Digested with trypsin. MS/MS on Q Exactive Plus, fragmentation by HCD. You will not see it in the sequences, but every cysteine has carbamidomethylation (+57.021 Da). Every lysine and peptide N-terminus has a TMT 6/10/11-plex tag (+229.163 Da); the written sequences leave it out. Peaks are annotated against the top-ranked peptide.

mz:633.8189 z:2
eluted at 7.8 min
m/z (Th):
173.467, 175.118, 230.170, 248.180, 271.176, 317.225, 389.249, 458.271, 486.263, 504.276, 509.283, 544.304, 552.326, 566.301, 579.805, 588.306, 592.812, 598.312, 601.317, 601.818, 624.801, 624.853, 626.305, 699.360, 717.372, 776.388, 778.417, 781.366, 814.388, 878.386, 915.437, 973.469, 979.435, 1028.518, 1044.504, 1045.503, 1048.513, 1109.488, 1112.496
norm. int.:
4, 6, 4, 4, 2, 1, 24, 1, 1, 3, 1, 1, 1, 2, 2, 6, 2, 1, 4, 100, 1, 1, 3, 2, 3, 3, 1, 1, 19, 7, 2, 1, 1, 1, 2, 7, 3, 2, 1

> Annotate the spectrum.
175.12 y1 +R; 389.25 y3 +TL; 504.28 y4 +N(+0.98); 776.39 y7 +GNT; 878.39 b7; 979.44 b8 +T; 271.18 y2-NH3; 486.26 y4-H2O; 598.31 b5-CH4SO; 699.36 b6-CH4SO; 814.39 b7-CH4SO; 915.44 b8-CH4SO; 1028.52 b9-CH4SO; 601.82 p-CH4SO++; 230.17 whole tag

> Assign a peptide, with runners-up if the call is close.
GGM(+15.99)GNTN(+0.98)TLR
Chance of being right: 99%
Alternative assignments: none

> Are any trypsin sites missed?
Missed cleavages: none.